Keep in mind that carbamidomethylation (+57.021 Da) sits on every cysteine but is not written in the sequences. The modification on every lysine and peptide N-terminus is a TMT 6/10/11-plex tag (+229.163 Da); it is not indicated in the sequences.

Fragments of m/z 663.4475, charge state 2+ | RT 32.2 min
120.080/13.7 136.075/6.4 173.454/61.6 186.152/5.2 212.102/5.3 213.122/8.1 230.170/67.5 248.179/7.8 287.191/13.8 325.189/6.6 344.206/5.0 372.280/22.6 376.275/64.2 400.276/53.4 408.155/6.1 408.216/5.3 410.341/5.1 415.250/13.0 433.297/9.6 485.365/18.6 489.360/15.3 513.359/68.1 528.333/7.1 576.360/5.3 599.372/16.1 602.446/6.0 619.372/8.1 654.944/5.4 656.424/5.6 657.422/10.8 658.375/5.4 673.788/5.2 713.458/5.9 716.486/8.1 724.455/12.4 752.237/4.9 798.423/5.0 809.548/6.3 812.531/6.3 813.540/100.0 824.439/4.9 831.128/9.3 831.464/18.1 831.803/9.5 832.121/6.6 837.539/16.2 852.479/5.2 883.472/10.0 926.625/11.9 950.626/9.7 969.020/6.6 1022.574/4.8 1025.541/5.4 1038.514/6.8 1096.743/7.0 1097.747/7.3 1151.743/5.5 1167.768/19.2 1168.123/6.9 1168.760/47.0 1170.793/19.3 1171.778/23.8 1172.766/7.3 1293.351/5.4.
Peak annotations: 376.275 y1 +K, 489.360 y2 +L, 602.446 y3 +L, 716.486 y4 +N, 813.540 y5 +P, 926.625 y6 +L, 287.191 b1 +G, 400.276 b2 +L, 513.359 b3 +L, 724.455 b5 +PN, 837.539 b6 +L, 950.626 b7 +L, 372.280 a2, 485.365 a3, 809.548 a6, 654.944 parent-NH3++, 212.102 int(PN), 325.189 int(LPN), 230.170 whole tag
Best hit: GLLPNLLK (confidence 0.99)
Calculated monoisotopic mass: 1324.8848 Da; Precursor mass error: -3.3 ppm; Intensity explained: 52%; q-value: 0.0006

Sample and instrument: The sample was prepared from Arabidopsis thaliana. The sample: material: seedling. Peptides were produced with trypsin as the protease. The instrument in this experiment was Q Exactive; ions were fragmented by HCD.